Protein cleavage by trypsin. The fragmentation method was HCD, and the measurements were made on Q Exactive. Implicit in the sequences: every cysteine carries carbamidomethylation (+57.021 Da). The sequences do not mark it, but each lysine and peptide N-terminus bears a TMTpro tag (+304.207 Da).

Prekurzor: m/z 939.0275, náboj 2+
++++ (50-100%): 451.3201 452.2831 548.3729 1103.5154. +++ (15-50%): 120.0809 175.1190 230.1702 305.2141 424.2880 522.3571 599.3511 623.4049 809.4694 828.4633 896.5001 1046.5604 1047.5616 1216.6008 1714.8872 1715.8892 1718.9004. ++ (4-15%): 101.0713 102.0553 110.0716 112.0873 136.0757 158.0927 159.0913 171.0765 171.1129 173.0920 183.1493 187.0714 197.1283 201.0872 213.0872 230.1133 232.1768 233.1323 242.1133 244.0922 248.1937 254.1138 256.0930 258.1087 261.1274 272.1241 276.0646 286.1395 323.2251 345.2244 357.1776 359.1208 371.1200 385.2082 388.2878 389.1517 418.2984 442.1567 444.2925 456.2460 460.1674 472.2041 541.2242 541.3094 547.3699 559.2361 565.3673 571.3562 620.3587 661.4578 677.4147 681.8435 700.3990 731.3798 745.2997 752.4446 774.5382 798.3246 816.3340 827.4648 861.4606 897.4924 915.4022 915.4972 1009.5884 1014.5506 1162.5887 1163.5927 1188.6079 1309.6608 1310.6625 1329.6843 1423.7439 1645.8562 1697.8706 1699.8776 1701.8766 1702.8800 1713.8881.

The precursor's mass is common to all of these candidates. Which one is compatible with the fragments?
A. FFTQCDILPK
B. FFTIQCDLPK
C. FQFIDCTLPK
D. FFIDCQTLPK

The answer is FFTQCDILPK, option A. Matched b and y ion counts: 11 for A, 8 for B, 6 for C and 8 for D.

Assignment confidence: near certain
Fragment matches: 451.3201 = y1; 548.3729 = y2; 661.4578 = y3; 774.5382 = y4; 452.2831 = b1; 599.3511 = b2; 700.3990 = b3; 828.4633 = b4; 1103.5154 = b6; 1216.6008 = b7; 1329.6843 = b8; 424.2880 = a1; 571.3562 = a2; 1188.6079 = a7; 389.1517 = int(CDI); 101.0713 = imm Q; 120.0809 = imm F; 305.2141 = tag ion